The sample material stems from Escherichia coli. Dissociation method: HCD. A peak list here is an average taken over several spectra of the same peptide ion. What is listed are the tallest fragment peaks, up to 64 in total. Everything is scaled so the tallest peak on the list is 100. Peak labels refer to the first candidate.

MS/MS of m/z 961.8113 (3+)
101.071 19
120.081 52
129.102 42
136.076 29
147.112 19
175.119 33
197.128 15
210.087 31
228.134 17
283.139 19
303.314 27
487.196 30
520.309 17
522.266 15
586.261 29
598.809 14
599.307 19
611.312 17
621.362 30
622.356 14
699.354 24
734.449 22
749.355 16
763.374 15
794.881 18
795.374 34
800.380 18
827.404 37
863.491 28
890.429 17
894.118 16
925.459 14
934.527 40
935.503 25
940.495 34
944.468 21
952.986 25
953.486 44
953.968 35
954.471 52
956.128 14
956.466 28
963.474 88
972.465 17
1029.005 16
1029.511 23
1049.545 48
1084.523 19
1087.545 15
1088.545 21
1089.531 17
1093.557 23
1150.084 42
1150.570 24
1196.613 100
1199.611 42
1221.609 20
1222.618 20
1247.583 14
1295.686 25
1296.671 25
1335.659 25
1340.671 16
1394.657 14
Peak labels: 101.071: Q immonium; 120.081: F immonium; 129.102: y1-H2O; 147.112: y1; 228.134: internal-QV; 283.139: internal-PGQ; 487.196: b5; 520.309: y5; 522.266: b6-CH4SO; 586.261: b6; 598.809: y11(2+); 599.307: y11(2+) 13C; 621.362: y6; 622.356: y6 13C; 699.354: b7; 734.449: y7; 827.404: b8; 863.491: y8; 890.429: y17-NH3(2+); 934.527: y9; 940.495: b9; 956.128: p-NH3(3+); 956.466: p-NH3(3+) 13C; 963.474: y18-H2O(2+); 972.465: y18(2+); 1029.005: y19(2+); 1029.511: y19(2+) 13C; 1049.545: y10; 1084.523: y20-NH3(2+); 1087.545: b10; 1196.613: y11; 1295.686: y12; 1296.671: y12 13C
Proposed sequence: M(ox)GPGQVLQLFDGSNQVFDAEITSASKK (confident)
Mods: oxidation on M1
Molecular formula: C125H199N33O43S
Explained intensity: 56%
Bond coverage: 15 of 26
Residues whose order the peaks leave open: M1-Q5, D11-Q15, S23-K26